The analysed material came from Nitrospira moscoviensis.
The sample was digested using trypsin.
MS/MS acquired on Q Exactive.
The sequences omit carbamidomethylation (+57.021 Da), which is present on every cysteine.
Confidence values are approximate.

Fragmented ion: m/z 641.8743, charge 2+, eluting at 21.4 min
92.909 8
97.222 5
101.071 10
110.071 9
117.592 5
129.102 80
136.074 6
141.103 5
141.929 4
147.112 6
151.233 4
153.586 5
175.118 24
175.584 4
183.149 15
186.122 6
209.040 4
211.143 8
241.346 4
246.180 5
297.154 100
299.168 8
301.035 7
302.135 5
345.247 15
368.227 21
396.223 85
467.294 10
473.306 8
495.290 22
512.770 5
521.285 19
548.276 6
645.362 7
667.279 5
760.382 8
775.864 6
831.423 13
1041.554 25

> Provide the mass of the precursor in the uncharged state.
1281.734 Da, the result of (m/z minus 1.00728) times 2.

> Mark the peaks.
175.118: y1+
645.362: y5+
760.382: y6+
831.423: y7+
1041.554: y9+
521.285: y9++
512.770: y9-NH3++

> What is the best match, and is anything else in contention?
LKPLADNLKDR - secure

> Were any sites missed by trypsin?
1 altogether: after K9.